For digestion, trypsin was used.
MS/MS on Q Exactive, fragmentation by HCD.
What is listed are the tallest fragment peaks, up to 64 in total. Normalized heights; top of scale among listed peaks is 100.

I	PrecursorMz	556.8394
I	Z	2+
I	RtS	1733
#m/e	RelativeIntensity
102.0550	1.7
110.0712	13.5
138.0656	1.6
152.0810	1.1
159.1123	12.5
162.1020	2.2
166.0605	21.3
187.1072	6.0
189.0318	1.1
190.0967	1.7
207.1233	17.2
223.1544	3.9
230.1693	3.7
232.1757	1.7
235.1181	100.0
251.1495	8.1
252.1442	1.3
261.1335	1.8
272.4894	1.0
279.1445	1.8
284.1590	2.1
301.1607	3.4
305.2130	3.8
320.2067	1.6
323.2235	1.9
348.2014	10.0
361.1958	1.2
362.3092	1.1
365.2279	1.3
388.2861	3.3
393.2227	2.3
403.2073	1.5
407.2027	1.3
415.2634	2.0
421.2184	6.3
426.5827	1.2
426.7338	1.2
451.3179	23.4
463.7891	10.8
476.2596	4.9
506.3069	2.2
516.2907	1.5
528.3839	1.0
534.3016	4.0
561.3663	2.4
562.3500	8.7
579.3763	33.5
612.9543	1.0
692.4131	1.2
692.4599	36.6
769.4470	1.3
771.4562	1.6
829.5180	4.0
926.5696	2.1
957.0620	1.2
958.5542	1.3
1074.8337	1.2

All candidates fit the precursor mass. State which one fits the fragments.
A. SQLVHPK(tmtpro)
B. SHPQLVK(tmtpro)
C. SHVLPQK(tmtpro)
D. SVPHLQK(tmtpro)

D, sequence SVPHLQK(tmtpro). Matched b and y ions by option: 1 for A, 1 for B, 3 for C and 11 for D.

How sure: confident, 98%
Peak identities: y1 (451.3179), y2 (579.3763), y3 (692.4599), y4 (829.5180), y4 2+ (415.2634), y5 (926.5696), y5 2+ (463.7891), b2 (187.1072), b3 (284.1590), b4 (421.2184), b5 (534.3016), y2-H2O (561.3663), y2-NH3 (562.3500), b4-H2O (403.2073), b5-H2O (516.2907), a2 (159.1123), a4 (393.2227), a5 (506.3069), internal-PH-CO (207.1233), internal-HL-CO (223.1544), internal-PH (235.1181), internal-HL (251.1495), internal-PHL (348.2014), internal-PHLQ (476.2596), imm H (110.0712), intact tag (305.2130)